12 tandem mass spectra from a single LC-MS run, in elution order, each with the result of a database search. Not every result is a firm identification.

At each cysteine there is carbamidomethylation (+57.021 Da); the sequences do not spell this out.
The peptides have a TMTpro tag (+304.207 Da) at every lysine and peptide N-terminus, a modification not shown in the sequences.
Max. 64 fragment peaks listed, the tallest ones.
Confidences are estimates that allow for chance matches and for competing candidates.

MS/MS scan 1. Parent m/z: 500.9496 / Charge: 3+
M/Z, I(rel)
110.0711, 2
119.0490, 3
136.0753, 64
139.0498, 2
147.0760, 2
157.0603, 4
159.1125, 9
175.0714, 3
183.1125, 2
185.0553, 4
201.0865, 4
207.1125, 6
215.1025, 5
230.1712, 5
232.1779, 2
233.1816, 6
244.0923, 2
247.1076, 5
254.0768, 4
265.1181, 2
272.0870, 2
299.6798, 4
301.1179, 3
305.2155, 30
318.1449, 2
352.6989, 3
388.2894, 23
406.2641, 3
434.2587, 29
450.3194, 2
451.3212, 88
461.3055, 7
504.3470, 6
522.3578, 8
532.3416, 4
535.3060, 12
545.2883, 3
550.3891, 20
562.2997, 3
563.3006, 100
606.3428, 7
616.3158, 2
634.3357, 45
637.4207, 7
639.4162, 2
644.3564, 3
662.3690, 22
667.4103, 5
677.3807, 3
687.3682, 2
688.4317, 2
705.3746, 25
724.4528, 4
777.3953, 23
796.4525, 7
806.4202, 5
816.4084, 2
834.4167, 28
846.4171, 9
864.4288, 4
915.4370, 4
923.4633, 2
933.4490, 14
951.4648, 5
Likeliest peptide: EEVDSSVK (0.99)
Precursor error: -3.9 ppm
Cleavages seen: 7 of 7
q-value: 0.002
Organism: Homo sapiens
Fragment annotation:
int(SS-CO)	147.0760
int(SS-H2O)	157.0603
int(SS)	175.0714
int(VD)	215.1025
intact tag	305.2155
a1	406.2641
b1	434.2587
y1	451.3212
a2	535.3060
b2-H2O	545.2883
y2	550.3891
b2	563.3006
y3	637.4207
b3-H2O	644.3564
b3	662.3690
y4	724.4528
b4	777.3953
b5-H2O	846.4171
b5	864.4288
a6	923.4633
b6-H2O	933.4490
b6	951.4648

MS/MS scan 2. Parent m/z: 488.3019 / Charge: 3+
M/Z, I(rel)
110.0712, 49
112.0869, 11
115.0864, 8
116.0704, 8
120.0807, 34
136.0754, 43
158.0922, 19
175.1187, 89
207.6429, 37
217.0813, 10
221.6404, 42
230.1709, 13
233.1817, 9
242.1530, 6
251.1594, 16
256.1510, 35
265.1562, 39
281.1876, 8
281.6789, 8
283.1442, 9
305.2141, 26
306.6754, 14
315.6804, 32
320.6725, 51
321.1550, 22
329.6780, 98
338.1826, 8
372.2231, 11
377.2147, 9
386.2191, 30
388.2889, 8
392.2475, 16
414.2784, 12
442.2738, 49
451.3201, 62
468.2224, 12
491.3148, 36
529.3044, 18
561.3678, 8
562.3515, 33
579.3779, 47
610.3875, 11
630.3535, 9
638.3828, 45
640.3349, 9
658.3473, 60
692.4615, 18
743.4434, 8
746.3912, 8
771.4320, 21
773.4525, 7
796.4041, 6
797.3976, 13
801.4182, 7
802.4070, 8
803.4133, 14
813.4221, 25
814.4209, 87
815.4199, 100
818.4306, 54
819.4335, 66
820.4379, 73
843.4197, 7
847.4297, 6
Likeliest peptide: HSELLQK (0.99)
Precursor error: +2.6 ppm
Cleavages seen: 6 of 6
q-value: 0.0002
Organism: Homo sapiens
Fragment annotation:
imm(H)	110.0712
b1(2+)	221.6404
b2-H2O(2+)	256.1510
b2(2+)	265.1562
y2-NH3(2+)	281.6789
intact tag	305.2141
b3-H2O(2+)	320.6725
b3(2+)	329.6780
b4-H2O(2+)	377.2147
b4(2+)	386.2191
a1	414.2784
b1	442.2738
y1	451.3201
b2	529.3044
y2-H2O	561.3678
y2-NH3	562.3515
y2	579.3779
a3	630.3535
b3-H2O	640.3349
b3	658.3473
y3	692.4615
b4	771.4320

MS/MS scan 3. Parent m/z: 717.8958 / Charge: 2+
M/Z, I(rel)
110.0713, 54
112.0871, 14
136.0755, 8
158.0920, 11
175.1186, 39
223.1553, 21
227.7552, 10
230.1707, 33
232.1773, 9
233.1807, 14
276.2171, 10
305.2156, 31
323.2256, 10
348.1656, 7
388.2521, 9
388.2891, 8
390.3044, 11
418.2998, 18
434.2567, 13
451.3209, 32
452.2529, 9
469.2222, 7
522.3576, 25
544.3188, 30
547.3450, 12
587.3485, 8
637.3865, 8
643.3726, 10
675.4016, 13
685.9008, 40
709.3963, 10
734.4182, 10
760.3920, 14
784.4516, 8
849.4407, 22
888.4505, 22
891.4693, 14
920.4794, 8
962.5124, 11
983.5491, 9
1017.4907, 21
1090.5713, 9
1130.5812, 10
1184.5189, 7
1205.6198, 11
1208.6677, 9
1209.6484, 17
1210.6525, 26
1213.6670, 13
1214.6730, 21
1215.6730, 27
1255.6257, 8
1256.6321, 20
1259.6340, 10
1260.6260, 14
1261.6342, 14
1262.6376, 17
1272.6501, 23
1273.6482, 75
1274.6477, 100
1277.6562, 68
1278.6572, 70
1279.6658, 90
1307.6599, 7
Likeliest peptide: LEQSEAQLGR (0.99)
Precursor error: -2.0 ppm
Cleavages seen: 7 of 9
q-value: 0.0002
Organism: Homo sapiens
Fragment annotation:
imm(R-NH3)	112.0871
y1-NH3	158.0920
y1	175.1186
intact tag	305.2156
a1	390.3044
b1	418.2998
y5	544.3188
b2	547.3450
b3	675.4016
precursor-NH3(2+)	709.3963
y7	760.3920
y8	888.4505
b5	891.4693
b6	962.5124
y9	1017.4907
b7	1090.5713

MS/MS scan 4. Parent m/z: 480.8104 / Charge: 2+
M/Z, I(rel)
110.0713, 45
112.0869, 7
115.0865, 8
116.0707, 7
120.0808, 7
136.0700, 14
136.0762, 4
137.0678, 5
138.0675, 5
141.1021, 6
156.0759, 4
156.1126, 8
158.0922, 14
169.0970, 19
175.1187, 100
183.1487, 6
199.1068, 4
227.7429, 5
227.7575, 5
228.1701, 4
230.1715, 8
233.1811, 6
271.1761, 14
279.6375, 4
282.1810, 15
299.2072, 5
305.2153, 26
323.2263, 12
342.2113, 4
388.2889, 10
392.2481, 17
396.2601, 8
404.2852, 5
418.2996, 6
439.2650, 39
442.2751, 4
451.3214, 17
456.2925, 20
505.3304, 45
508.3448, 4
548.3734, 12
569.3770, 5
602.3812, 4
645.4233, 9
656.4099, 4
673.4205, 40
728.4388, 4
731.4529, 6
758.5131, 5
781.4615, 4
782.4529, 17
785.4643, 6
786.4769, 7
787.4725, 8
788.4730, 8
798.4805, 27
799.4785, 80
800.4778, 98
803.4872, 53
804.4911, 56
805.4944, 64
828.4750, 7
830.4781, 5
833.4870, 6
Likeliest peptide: unknown

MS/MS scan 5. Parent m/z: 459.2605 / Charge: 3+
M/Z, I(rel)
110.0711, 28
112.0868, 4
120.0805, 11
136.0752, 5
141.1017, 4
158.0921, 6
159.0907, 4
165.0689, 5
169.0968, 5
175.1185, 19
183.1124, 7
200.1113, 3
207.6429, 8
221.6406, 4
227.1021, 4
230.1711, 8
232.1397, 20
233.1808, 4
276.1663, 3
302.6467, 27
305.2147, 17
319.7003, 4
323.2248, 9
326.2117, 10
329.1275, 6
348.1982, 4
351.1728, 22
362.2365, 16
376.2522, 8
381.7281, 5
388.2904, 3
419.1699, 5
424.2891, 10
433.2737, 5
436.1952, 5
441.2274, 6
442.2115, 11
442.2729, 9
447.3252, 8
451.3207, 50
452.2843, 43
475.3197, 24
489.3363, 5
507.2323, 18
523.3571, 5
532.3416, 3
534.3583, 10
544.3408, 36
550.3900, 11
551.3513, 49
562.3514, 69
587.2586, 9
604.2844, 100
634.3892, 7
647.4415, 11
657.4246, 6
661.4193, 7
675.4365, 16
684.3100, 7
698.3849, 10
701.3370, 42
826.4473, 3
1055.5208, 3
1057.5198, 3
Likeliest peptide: GLSLPPACTR (0.99)
Precursor error: -1.3 ppm
Cleavages seen: 9 of 9
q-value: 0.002
Fragment annotation:
imm(R-NH3)	112.0868
int(PA-CO)	141.1017
y1-NH3	158.0921
int(PA)	169.0968
y1	175.1185
y2	276.1663
y5(2+)	302.6467
intact tag	305.2147
int(PAC)	329.1275
y6(2+)	351.1728
b1	362.2365
y3-NH3	419.1699
y3	436.1952
a2	447.3252
b2	475.3197
y4	507.2323
a3	534.3583
b3-H2O	544.3408
b3	562.3514
y5-NH3	587.2586
y5	604.2844
a4	647.4415
b4-H2O	657.4246
b4	675.4365
y6-NH3	684.3100
y6	701.3370

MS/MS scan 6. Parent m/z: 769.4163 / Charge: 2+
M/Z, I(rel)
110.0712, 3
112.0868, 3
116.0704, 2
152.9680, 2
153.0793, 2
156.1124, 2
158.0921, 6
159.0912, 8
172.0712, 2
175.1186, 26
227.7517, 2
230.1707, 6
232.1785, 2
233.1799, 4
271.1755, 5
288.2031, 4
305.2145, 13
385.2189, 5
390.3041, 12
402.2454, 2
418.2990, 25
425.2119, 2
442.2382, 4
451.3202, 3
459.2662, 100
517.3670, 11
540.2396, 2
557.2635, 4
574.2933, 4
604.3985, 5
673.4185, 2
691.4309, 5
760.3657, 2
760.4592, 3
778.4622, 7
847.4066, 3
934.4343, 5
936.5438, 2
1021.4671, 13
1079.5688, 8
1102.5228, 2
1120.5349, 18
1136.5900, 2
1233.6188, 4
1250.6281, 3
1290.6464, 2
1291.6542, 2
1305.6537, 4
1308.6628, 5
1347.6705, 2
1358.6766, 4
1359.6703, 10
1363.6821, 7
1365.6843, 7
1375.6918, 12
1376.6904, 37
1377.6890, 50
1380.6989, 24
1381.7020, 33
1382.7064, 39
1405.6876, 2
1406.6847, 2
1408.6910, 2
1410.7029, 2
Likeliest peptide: IVSSSWDGNLR (0.99)
Precursor error: -2.6 ppm
Cleavages seen: 10 of 10
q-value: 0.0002
Organism: Homo sapiens
Fragment annotation:
imm(R-NH3)	112.0868
y1-NH3	158.0921
imm(W)	159.0912
int(GN)	172.0712
y1	175.1186
y2-NH3	271.1755
y2	288.2031
intact tag	305.2145
y3-NH3	385.2189
a1	390.3041
y3	402.2454
b1	418.2990
y4-NH3	442.2382
y4	459.2662
b2	517.3670
y5-NH3	557.2635
y5	574.2933
b3	604.3985
b4-H2O	673.4185
b4	691.4309
y6	760.3657
b5	778.4622
y7	847.4066
y8	934.4343
y9	1021.4671
b7	1079.5688
y10-H2O	1102.5228
y10	1120.5349
b8	1136.5900
b9	1250.6281

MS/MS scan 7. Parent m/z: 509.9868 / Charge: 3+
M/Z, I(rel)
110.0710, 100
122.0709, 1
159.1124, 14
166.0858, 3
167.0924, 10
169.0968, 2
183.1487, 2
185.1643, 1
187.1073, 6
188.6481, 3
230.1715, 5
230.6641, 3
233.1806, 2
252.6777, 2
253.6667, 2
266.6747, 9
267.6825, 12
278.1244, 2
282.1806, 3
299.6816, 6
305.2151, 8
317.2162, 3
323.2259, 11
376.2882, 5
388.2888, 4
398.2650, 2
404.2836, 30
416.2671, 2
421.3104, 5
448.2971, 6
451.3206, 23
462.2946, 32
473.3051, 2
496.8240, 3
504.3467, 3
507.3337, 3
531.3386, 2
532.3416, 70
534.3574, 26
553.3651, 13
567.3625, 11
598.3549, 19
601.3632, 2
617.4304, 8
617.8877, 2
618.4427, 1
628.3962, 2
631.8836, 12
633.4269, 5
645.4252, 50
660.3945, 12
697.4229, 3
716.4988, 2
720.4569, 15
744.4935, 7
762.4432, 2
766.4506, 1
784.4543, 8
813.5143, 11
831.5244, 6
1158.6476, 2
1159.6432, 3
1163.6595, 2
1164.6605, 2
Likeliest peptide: VQLVSVM(+15.99)K (0.99)
Precursor error: +2.2 ppm
Cleavages seen: 7 of 7
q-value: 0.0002
Organism: Homo sapiens
Fragment annotation:
int(VS-CO)	159.1124
int(VS-H2O)	169.0968
int(VS)	187.1073
y2-CH4SO(2+)	267.6825
y2(2+)	299.6816
intact tag	305.2151
a1	376.2882
b1	404.2836
y1	451.3206
a2	504.3467
b2	532.3416
y2-CH4SO	534.3574
y2	598.3549
a3	617.4304
b3-NH3	628.3962
y3-CH4SO	633.4269
b3	645.4252
y3	697.4229
a4	716.4988
y4-CH4SO	720.4569
b4	744.4935
y4-H2O	766.4506
y4	784.4543
b5-H2O	813.5143
b5	831.5244

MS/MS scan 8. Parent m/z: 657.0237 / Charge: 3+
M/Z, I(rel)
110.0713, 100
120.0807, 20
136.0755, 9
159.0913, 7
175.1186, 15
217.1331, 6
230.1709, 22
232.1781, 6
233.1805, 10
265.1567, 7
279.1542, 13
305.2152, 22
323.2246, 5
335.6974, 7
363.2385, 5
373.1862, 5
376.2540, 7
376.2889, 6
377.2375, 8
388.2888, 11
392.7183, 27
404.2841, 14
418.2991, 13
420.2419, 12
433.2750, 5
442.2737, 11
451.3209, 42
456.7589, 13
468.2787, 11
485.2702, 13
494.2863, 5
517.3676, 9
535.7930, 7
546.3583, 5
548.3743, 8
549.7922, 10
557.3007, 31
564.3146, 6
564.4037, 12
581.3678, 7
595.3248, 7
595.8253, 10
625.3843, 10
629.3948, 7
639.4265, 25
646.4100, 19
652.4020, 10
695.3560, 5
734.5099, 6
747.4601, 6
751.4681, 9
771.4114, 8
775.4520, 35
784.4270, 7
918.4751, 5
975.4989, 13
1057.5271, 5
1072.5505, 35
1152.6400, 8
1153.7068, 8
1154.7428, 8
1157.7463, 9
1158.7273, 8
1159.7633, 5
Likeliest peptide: DHINLPGFSGQNPLR (0.99)
Precursor error: -0.5 ppm
Cleavages seen: 9 of 14
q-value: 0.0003
Organism: Homo sapiens
Fragment annotation:
imm(H)	110.0713
imm(F)	120.0807
y1	175.1186
b2(2+)	279.1542
intact tag	305.2152
b3(2+)	335.6974
b4(2+)	392.7183
b1	420.2419
b2	557.3007
y7	771.4114
b4	784.4270
y8	918.4751
y9	975.4989
y10	1072.5505

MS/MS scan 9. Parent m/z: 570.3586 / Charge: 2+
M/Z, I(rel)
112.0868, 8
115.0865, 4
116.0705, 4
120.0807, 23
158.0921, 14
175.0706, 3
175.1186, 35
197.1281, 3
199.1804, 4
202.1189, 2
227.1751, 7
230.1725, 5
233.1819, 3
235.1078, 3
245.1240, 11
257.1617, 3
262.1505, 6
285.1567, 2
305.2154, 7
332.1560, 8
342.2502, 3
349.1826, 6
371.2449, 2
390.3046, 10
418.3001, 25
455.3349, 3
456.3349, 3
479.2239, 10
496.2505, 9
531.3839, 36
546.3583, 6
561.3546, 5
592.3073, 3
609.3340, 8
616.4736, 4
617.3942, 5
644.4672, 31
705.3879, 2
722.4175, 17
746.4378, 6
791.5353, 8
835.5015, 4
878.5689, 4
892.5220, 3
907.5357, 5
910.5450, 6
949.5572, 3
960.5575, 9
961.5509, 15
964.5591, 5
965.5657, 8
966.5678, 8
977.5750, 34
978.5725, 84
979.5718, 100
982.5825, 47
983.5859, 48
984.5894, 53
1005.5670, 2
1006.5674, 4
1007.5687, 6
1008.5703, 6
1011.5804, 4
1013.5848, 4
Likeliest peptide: ILIFSSR (0.99)
Precursor error: -0.7 ppm
Cleavages seen: 6 of 6
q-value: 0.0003
Organism: Homo sapiens
Fragment annotation:
imm(R-NH3)	112.0868
imm(F)	120.0807
y1-NH3	158.0921
y1	175.1186
y2-NH3	245.1240
y2	262.1505
intact tag	305.2154
y3-NH3	332.1560
y3	349.1826
a1	390.3046
b1	418.3001
y4-NH3	479.2239
y4	496.2505
b2	531.3839
precursor-H2O(2+)	561.3546
y5-NH3	592.3073
y5	609.3340
a3	616.4736
b3	644.4672
y6-NH3	705.3879
y6	722.4175
b4	791.5353
b5	878.5689

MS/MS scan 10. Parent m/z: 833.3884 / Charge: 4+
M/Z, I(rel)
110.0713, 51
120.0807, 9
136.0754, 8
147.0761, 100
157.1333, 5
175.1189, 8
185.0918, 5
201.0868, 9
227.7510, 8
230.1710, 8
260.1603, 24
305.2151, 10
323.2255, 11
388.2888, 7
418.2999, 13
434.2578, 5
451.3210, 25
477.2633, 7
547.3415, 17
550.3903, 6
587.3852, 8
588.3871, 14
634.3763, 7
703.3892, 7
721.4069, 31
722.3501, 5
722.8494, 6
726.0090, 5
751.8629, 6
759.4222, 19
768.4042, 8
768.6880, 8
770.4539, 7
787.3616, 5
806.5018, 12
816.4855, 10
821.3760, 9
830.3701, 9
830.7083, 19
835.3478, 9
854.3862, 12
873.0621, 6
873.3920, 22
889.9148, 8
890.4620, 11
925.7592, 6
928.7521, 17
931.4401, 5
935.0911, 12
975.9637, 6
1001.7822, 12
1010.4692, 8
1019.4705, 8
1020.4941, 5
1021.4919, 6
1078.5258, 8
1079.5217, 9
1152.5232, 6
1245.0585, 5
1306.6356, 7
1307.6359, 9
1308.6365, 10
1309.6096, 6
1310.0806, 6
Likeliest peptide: IEPDMMGVEHGFETASHEGEAGPSAEALQ (0.90)
Precursor error: +3.1 ppm
Cleavages seen: 9 of 28
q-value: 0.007
Organism: Homo sapiens
Fragment annotation:
imm(H)	110.0713
imm(F)	120.0807
y1	147.0761
y2	260.1603
intact tag	305.2151
b1	418.2999
b2	547.3415
b10(2+)	722.3501
b10(2+) 13C	722.8494
b4	759.4222
b5	890.4620
b7	1078.5258
b7 13C	1079.5217
b9	1306.6356
b9 13C	1307.6359
b9 13C2	1308.6365

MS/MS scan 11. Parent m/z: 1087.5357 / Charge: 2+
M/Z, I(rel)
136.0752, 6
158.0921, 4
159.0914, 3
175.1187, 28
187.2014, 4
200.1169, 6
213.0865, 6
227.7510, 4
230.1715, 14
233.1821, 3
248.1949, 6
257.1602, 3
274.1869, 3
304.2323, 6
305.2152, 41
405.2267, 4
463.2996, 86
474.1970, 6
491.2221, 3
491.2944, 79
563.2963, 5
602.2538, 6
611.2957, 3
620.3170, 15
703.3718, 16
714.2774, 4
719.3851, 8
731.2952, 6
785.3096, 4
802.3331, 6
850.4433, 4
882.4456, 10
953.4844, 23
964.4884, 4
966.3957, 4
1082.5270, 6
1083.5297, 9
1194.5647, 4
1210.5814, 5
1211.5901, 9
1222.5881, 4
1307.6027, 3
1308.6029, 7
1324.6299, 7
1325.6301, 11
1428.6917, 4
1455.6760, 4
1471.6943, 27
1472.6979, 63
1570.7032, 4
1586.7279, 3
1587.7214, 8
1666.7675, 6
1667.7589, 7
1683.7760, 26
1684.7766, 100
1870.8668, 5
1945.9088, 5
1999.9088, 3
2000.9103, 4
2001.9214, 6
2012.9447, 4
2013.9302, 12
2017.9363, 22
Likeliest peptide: WPDFNQEAYVGGTMVR (0.99)
Precursor error: -0.9 ppm
Cleavages seen: 14 of 15
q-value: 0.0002
Organism: Homo sapiens
Fragment annotation:
imm(Y)	136.0752
y1-NH3	158.0921
imm(W)	159.0914
y1	175.1187
int(PD)	213.0865
y2-NH3	257.1602
y2	274.1869
intact tag	305.2152
y3	405.2267
a1	463.2996
int(PDFN)	474.1970
b1	491.2944
y5	563.2963
int(PDFNQ)	602.2538
y6	620.3170
b3	703.3718
y7	719.3851
int(PDFNQE)	731.2952
b4	850.4433
y8	882.4456
y9	953.4844
b5	964.4884
y10	1082.5270
y11	1210.5814
y12-NH3	1307.6027
y12	1324.6299
y12 13C	1325.6301
b9	1455.6760
y13	1471.6943
y14	1586.7279
y15	1683.7760

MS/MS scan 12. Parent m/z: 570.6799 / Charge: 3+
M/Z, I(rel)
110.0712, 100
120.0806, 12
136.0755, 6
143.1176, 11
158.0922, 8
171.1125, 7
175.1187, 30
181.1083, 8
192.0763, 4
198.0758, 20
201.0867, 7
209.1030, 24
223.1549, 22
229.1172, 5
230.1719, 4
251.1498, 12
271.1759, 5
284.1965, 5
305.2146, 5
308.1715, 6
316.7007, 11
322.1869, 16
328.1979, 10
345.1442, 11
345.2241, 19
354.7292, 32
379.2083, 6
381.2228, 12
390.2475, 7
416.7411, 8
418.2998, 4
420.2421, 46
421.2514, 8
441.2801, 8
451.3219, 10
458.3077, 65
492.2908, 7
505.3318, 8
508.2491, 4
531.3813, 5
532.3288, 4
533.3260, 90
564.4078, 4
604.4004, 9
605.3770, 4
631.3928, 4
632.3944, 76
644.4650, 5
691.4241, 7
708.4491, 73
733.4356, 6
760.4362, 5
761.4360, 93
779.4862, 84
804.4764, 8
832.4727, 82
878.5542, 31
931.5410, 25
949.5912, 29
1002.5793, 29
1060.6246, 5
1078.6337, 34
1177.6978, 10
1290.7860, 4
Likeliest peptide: DLVEAVAHILGIR (0.99)
Precursor error: +1.1 ppm
Cleavages seen: 10 of 12
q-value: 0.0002
Organism: Homo sapiens
Fragment annotation:
imm(H)	110.0712
int(AV-CO)	143.1176
y1-NH3	158.0922
int(AV)	171.1125
y1	175.1187
int(AH-CO)	181.1083
int(EA)	201.0867
int(AH)	209.1030
int(HI-CO)	223.1549
int(VE)	229.1172
int(HI)	251.1498
y2-NH3	271.1759
int(ILG)	284.1965
intact tag	305.2146
int(VAH)	308.1715
int(AHI)	322.1869
y3-NH3	328.1979
y3	345.2241
y6(2+)	354.7292
int(AVAH)	379.2083
y7(2+)	390.2475
b1	420.2421
y4-NH3	441.2801
y4	458.3077
a2	505.3318
b2	533.3260
a3	604.4004
b3	632.3944
y6-NH3	691.4241
y6	708.4491
a4	733.4356
b4	761.4360
y7	779.4862
a5	804.4764
b5	832.4727
y8	878.5542
b6	931.5410
y9	949.5912
b7	1002.5793
y10-H2O	1060.6246
y10	1078.6337
y11	1177.6978
y12	1290.7860

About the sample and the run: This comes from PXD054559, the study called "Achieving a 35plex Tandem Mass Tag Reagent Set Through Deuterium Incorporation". Origin (species): Homo sapiens. The protease here was trypsin. Tandem mass spectra were obtained by HCD.